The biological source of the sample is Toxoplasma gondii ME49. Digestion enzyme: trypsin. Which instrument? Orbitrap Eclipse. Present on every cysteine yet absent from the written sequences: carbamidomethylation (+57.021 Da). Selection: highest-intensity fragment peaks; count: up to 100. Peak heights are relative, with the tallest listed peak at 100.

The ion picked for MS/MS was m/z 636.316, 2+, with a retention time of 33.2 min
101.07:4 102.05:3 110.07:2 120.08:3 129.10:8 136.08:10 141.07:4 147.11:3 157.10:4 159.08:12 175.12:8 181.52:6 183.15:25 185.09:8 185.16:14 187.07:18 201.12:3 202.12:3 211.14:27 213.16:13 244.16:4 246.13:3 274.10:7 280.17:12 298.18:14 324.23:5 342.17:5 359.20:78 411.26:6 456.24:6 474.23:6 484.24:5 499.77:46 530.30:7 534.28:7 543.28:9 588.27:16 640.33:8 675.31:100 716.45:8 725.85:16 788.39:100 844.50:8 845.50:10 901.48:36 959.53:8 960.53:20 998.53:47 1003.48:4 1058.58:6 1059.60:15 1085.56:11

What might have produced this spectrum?
GESPLLSNDPSR (99%)

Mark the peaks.
175.12 y1
359.20 y3
474.23 y4
588.27 y5
675.31 y6
788.39 y7
901.48 y8
998.53 y9
499.77 y9^2
1085.56 y10
543.28 y10^2
187.07 b2
274.10 b3
484.24 b5
534.28 y10-18^2
159.08 a2
456.24 a5
157.10 internal SP-28
183.15 internal PL-28
185.09 internal SP
201.12 internal LS
211.14 internal PL
280.17 internal SPL-18
298.18 internal SPL
324.23 internal PLL
640.33 internal PLLSND
102.05 imm E